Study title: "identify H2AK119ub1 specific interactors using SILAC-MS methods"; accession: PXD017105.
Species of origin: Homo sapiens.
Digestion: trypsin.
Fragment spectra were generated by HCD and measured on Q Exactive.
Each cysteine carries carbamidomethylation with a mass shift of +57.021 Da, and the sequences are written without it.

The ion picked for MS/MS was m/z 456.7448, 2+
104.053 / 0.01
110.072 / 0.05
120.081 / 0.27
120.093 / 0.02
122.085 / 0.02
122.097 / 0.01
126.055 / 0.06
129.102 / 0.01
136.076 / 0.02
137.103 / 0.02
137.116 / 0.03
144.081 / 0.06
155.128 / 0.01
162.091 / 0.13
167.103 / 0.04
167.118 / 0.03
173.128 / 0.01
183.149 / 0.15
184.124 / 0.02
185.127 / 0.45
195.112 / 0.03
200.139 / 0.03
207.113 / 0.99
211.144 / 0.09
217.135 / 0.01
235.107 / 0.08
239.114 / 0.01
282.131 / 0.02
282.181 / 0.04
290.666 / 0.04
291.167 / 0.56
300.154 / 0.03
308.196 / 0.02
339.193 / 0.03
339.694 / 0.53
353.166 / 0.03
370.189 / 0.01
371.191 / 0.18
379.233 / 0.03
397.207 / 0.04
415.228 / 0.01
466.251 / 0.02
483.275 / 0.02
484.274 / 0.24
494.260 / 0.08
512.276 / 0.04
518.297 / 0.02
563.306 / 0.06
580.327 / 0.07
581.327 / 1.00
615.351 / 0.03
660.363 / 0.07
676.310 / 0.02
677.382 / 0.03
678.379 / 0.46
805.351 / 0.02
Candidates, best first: {"SFPPLADR[Label:13C(6)15N(4)]": 0.99}
Modified residues: a heavy SILAC label on R8; Chemical formula: C35[13C]6H63N7[15N]4O12; Share of listed intensity explained: 84%; Backbone bonds with an ion: 6 of 7; Organism: Homo sapiens; Precursor neutral mass: 911.475 Da
Fragment assignments: 581.33 [y5], 207.11 [a2], 291.17 [y5 2+], 339.69 [y6 2+], 678.38 [y6], 185.13 [y1], 120.08 [imm. F], 484.27 [y4], 371.19 [y3], 183.15 [internal-PL-CO], 211.14 [internal-PL], 235.11 [b2], 494.26 [internal-PPLAD], 660.36 [y6-H2O], 397.21 [internal-PLAD], 282.18 [internal-PLA], 195.11 [internal-PP], 167.12 [y1-H2O], 300.15 [y2], 379.23 [internal-PPLA], 308.20 [internal-PPL]